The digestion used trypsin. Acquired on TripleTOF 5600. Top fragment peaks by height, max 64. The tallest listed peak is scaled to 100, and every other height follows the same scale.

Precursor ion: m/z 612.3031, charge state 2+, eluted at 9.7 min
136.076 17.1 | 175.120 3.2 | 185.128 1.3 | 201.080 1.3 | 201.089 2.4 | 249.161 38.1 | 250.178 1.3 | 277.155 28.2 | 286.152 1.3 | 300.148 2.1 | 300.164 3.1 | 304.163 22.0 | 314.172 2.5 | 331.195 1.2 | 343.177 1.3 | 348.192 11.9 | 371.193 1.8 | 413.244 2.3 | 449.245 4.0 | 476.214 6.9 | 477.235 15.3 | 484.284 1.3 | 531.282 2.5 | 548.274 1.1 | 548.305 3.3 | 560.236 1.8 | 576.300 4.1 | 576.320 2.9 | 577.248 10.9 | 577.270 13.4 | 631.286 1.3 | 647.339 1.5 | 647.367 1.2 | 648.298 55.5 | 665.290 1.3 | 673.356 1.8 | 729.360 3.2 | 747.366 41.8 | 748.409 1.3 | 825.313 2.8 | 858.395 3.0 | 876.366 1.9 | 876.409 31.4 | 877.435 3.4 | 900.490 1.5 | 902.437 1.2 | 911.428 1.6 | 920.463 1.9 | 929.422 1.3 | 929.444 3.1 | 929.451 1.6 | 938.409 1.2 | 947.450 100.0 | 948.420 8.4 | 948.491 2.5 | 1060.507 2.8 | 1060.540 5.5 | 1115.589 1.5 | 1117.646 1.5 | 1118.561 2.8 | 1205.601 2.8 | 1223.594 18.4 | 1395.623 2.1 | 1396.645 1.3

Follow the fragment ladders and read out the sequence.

The neutral mass of the precursor (m/z 612.3031, 2+) is 1222.592 Da.

Starting from water plus a proton (19.018), the y series reads from the C-terminus:
y1 175.120: +156.102 = R
y2 304.163: +129.043 = E
y4 476.214: +172.051 = a gap consistent with D + G
y5 577.248: +101.034 = T
y6 648.298: +71.050 = A
y7 747.366: +99.068 = V
y8 876.409: +129.043 = E
y9 947.450: +71.041 = A
y10 1060.540: +113.090 = L/I
What remains between the final y ion and the whole peptide (MH+)? 163.06 = Y

From a start of one proton (1.007), the b ions read from the N-terminal end:
b2 277.155: +276.148 = a gap consistent with L/I + Y
b3 348.192: +71.037 = A
b4 477.235: +129.043 = E
b5 576.300: +99.065 = V
b6 647.339: +71.039 = A

From these steps alone: YLAEVAT{172.051}ER. Leu and Ile weigh the same, so both are written L.

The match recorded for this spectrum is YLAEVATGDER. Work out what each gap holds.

Gap 172.051 -> GD (172.048)
Calculated mass 1222.583 Da; observed 1222.592 Da.

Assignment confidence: 0.99
Fragment ions:
- 136.08: imm. Y
- 175.12: y1
- 185.13: int LA
- 201.09: int AE
- 249.16: a2
- 277.16: b2
- 286.15: y2-H2O
- 304.16: y2
- 314.17: int LAE
- 348.19: b3
- 371.19: int AEVA
- 413.24: int LAEV
- 449.25: a4
- 476.21: y4
- 477.24: b4
- 560.24: y5-NH3
- 576.30: b5
- 577.25: y5
- 647.34: b6
- 648.30: y6
- 729.36: y7-H2O
- 747.37: y7
- 858.40: y8-H2O
- 876.41: y8
- 902.44: b9-H2O
- 929.42: y9-H2O
- 947.45: y9
- 1060.54: y10
- 1223.59: precursor